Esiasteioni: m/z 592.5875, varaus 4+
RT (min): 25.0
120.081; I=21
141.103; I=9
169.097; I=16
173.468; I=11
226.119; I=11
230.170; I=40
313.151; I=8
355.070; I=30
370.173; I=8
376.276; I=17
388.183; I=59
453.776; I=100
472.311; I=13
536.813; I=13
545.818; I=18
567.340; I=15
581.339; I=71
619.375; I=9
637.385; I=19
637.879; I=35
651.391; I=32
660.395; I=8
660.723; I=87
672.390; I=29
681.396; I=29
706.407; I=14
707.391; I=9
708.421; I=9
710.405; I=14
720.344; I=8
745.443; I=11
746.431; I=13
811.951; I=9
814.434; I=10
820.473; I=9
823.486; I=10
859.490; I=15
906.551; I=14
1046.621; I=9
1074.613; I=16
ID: (+229.16)-K(+229.16)FGDPSALSFNK(+229.16)PAGSG (prob. 99%)
Mods: a TMT 6/10/11-plex tag on the N-terminus, a TMT 6/10/11-plex tag on K1 and a TMT 6/10/11-plex tag on K12
Formula: C99[13C]12H174N23[15N]3O30
Calculated monoisotopic mass: 2366.3203 Da
Precursor error: +0.3 ppm
Explained intensity: 73%
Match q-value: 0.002
Protein's organism: Chlamydomonas reinhardtii
Order not shown by the fragments: K1-D4, P5-S6, P13-G17
Peak annotations: 120.08 immonium F, 141.10 internal PA-CO, 169.10 internal PA, 226.12 internal PAG, 230.17 whole tag, 313.15 internal PAGS, 370.17 y5-H2O, 388.18 y5, 453.78 b4 2+, 472.31 internal NK(+229.16), 536.81 b6-H2O 2+, 545.82 b6 2+, 581.34 b7 2+, 619.38 internal FNK(+229.16), 637.88 b8 2+, 660.72 b12 3+, 672.39 b9-H2O 2+, 681.40 b9 2+, 706.41 internal SFNK(+229.16), 745.44 y6, 811.95 b11 2+, 859.49 y7, 906.55 b4

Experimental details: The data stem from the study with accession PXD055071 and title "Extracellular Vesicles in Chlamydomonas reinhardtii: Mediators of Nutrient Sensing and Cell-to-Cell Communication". The sample originates from Chlamydomonas reinhardtii. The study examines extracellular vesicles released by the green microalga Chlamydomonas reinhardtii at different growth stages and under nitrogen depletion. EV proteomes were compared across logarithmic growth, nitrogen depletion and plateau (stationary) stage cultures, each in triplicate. Recorded for this sample: material: extracellular vesicles from culture medium. Digestion of the proteins employed trypsin. Data were collected with HCD fragmentation on Orbitrap Fusion.